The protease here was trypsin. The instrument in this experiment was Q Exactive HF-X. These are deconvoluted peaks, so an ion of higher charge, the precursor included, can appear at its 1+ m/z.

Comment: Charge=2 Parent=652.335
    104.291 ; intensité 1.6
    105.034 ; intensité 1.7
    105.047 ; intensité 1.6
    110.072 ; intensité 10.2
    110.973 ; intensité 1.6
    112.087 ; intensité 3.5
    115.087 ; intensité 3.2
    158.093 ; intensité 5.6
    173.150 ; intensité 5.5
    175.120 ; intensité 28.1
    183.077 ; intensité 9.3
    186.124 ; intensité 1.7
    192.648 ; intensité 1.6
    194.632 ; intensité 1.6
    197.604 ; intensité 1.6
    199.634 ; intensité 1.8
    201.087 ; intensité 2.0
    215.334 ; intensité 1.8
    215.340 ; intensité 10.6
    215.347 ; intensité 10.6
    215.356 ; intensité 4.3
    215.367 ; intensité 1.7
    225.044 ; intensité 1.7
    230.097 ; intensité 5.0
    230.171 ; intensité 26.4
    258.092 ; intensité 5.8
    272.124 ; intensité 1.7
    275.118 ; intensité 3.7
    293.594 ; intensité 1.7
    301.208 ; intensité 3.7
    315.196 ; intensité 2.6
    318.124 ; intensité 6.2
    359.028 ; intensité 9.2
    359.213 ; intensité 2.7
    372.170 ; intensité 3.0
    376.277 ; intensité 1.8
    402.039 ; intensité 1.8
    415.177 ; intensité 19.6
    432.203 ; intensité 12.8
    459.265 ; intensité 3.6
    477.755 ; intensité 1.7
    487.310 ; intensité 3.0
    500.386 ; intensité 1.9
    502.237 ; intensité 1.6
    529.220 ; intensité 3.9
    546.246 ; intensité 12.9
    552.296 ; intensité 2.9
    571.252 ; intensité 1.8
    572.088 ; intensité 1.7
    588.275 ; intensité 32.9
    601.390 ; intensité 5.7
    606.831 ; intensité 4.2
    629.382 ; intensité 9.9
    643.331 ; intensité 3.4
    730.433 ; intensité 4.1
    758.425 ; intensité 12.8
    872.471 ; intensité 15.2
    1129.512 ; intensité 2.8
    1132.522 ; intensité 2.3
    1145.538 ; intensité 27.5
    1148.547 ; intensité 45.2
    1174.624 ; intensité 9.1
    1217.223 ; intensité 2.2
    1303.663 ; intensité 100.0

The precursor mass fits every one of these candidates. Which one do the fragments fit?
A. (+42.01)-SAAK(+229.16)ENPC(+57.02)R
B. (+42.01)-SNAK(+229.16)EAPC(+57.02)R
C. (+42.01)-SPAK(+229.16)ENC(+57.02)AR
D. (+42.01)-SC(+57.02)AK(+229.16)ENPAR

Option: A; peptide: (+42.01)-SAAK(+229.16)ENPC(+57.02)R. The number of matched b and y ions is 11 for A, 4 for B, 2 for C and 2 for D.

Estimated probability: 0.99
Assignments: imm. R-NH3 = 112.087 | y(1)-NH3 = 158.093 | y(1) = 175.120 | b(2)-H2O = 183.077 | b(2) = 201.087 | intact tag = 230.171 | b(3) = 272.124 | b(4)++ = 315.196 | y(2)-NH3 = 318.124 | y(3)-NH3 = 415.177 | y(3) = 432.203 | y(4)-NH3 = 529.220 | y(4) = 546.246 | y(7)++ = 552.296 | a(4) = 601.390 | b(4) = 629.382 | parent-H2O++ = 643.331 | a(5) = 730.433 | b(5) = 758.425 | b(6) = 872.471 | y(8) = 1174.624 | parent = 1303.663